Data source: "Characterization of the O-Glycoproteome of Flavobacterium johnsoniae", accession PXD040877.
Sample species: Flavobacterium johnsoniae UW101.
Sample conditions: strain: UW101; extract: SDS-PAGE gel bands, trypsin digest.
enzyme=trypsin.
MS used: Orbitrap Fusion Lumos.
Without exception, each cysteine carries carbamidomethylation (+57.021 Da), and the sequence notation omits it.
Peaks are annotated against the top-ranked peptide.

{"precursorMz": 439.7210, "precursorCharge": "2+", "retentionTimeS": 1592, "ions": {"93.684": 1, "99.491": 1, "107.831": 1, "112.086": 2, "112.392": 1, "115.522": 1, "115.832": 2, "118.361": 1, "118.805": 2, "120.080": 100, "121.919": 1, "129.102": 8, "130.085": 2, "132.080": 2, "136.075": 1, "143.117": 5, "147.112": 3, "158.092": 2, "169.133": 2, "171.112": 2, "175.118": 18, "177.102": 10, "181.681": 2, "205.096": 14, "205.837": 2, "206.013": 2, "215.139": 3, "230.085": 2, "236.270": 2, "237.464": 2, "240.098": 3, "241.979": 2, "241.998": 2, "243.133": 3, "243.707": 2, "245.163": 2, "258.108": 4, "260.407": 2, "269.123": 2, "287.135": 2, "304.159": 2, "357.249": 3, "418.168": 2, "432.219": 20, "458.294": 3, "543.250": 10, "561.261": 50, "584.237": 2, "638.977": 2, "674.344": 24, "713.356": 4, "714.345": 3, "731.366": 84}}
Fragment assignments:
- 175.118: y1 +R
- 304.159: y2 +E
- 432.219: y3 +Q
- 561.261: y4 +E
- 674.344: y5 +I
- 731.366: y6 +G
- 205.096: b2 +FG
- 158.092: y1-NH3
- 287.135: y2-NH3
- 543.250: y4-H2O
- 713.356: y6-H2O
- 714.345: y6-NH3
- 177.102: a2
- 143.117: GI-CO internal
- 171.112: GI internal
- 215.139: IE-CO internal
- 240.098: EQ-H2O internal
- 243.133: IE internal
- 258.108: EQ internal
- 112.086: imm. R-NH3
- 120.080: imm. F
Putative peptide: FGIEQER
Certainty: near certain, 99%
Modifications: none
Elemental formula: C38H59N11O13
Calculated monoisotopic mass: 877.4294 Da
Share of listed intensity explained: 85%
Measured neutral mass: 877.427 Da